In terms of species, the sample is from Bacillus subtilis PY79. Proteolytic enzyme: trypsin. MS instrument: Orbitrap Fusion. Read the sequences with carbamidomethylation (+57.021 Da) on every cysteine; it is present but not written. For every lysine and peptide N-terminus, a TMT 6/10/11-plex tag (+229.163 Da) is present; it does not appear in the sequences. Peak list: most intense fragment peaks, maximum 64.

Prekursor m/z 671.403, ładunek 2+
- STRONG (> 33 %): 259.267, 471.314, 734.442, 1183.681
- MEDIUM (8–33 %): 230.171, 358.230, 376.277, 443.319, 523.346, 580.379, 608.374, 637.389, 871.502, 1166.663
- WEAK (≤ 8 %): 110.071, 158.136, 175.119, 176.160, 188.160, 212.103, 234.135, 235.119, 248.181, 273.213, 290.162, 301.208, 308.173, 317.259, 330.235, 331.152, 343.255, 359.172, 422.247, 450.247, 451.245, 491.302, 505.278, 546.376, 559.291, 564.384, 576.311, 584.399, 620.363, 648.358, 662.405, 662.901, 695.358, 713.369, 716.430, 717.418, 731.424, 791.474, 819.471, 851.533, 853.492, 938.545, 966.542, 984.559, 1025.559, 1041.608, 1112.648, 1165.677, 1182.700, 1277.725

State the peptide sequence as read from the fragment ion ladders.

The precursor ion at m/z 671.403 carries charge 2+, so its neutral mass is 1340.791 Da.

y series | from C-terminus | start H2O + H+ (19.018):
y1 376.277: +357.259 = K(+229.16)
y2 523.346: +147.069 = F
y3 637.389: +114.043 = N
y4 734.442: +97.053 = P
y5 871.502: +137.060 = H
y7 1041.608: +170.106 = a gap, perhaps A + V, or G + L/I
MH+ exceeds the last y ion by 300.19, corresponding to A with the terminal +229.16

b series from the N-terminal end, starting value H+ (1.007):
b1 301.208: +300.201 = A with the terminal +229.16
b2 358.230: +57.022 = G
b3 471.314: +113.084 = L/I
b4 608.374: +137.060 = H
b6 819.471: +211.097 = a gap, perhaps N + P
b7 966.542: +147.071 = F
Last b -> MH+ - H2O (whole peptide): 357.25 = K(+229.16)

Spectrum assigned to AGIHPNFK (calc. 1340.797 Da). Caveat: nothing in these steps tells L from I.

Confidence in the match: confident
Annotation:
110.071,imm. H
212.103,internal PN
230.171,whole tag
235.119,internal HP
273.213,a(1)
301.208,b(1)
308.173,internal GIH
330.235,a(2)
358.230,b(2)
359.172,internal PNF
376.277,y(1)
443.319,a(3)
471.314,b(3)
523.346,y(2)
580.379,a(4)
608.374,b(4)
620.363,y(3)-17
637.389,y(3)
662.405,precursor-18^2
662.901,precursor-17^2
716.430,y(4)-18
717.418,y(4)-17
734.442,y(4)
791.474,a(6)
819.471,b(6)
871.502,y(5)
938.545,a(7)
966.542,b(7)
1041.608,y(7)